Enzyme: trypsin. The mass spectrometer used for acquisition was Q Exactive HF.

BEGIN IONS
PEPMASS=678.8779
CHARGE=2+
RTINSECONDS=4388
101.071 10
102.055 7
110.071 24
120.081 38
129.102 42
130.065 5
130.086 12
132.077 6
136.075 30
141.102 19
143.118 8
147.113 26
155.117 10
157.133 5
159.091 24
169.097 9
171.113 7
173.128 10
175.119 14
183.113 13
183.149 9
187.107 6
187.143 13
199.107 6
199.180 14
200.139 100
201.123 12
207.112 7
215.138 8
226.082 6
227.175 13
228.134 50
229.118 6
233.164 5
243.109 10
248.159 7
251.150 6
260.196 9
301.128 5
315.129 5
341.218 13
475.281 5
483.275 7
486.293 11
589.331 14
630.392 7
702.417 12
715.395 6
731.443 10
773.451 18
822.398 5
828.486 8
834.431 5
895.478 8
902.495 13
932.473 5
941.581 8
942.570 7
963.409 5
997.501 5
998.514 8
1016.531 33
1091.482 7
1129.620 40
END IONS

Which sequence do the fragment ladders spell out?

A neutral mass of 1355.741 Da follows from the precursor at m/z 678.8779 with charge 2+.

y series, read from the C-terminus, beginning at water plus a proton (19.018):
y1 147.113: +128.095 = K
y2 248.159: +101.046 = T
y4 475.281: +227.122 = a gap, perhaps A + R, or L/I + N, or Q + V
y5 589.331: +114.050 = N
y6 702.417: +113.086 = L/I
y7 773.451: +71.034 = A
y8 902.495: +129.044 = E
y9 1016.531: +114.036 = N
y10 1129.620: +113.089 = L/I
Intact peptide (MH+) less the final y ion: 227.13 = a gap, perhaps A + R, or L/I + N, or Q + V

In the b series, reading runs from the N-terminus and begins at a proton (1.007):
b2 228.134: +227.127 = a gap, perhaps A + R, or L/I + N, or Q + V
b3 341.218: +113.084 = L/I

These steps get as far as {227.127}LNEALN{227.122}TK, leaving the gaps open. Mass does not tell L from I, so L stands for either.

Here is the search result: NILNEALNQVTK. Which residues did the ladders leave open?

Gap 227.127 -> NI (227.127)
Gap 227.122 -> QV (227.127)
Whole peptide: calculated 1355.741 Da, measured 1355.741.

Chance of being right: 0.99
Assigned peaks: 200.139 [a_2] | 228.134 [b_2] | 129.102 [y_1-H2O] | 1129.620 [y_10] | 1016.531 [y_9] | 147.113 [y_1] | 773.451 [y_7] | 199.180 [internal-IL-CO] | 589.331 [y_5] | 341.218 [b_3] | 902.495 [y_8] | 227.175 [internal-IL] | 183.113 [internal-VT-H2O] | 702.417 [y_6] | 130.086 [y_1-NH3] | 201.123 [internal-VT] | 101.071 [imm(Q)] | 243.109 [internal-NQ] | 173.128 [internal-VT-CO] | 998.514 [y_9-H2O] | 248.159 [y_2] | 102.055 [imm(E)] | 475.281 [y_4] | 315.129 [internal-NEA]